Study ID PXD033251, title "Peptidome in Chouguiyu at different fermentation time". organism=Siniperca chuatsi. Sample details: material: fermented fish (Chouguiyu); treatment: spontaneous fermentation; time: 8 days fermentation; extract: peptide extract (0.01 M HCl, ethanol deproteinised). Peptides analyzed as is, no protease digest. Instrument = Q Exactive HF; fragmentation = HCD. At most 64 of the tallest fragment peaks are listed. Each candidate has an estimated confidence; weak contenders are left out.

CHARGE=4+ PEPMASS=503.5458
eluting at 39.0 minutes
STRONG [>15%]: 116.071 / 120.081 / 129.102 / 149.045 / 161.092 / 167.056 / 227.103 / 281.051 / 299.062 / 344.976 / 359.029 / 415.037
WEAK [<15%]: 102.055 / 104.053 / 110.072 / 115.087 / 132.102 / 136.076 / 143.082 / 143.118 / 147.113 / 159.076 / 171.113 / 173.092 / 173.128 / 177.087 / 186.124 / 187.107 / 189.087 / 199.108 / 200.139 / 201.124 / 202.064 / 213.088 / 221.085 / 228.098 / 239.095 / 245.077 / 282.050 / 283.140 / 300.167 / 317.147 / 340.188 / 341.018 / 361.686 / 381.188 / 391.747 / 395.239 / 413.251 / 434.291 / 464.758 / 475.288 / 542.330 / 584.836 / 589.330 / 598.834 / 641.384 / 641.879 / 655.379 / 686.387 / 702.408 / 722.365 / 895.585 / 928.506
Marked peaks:
177.087	y2
475.288	y5
589.330	y6
702.408	y7
928.506	y9
464.758	y9^2
189.087	b2
317.147	b4
686.387	b8
542.330	b12^2
655.379	b14^2
159.076	y2-H2O
201.124	y4-NH3^2
228.098	b3-H2O
161.092	a2
102.055	imm(E)
Plausible peptides:
#1 STGAAKAVGKVIPELNGKLTG - 90%
Chemical formula: C88H155N25O28 | Calculated monoisotopic mass: 2010.1473 Da | Precursor mass error: +3.4 ppm | Explained intensity: 15% | Backbone bonds with an ion: 8 of 20 | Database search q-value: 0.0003 | From protein: Glyceraldehyde-3-phosphate dehydrogenase (D7RF66) | Protein positions: 208-228 | Observed mass: 2010.154 Da | Order taken from the database: S1-T2, G3-A4, A5-V8, G9-I12, P13-E14, G17-L19, T20-G21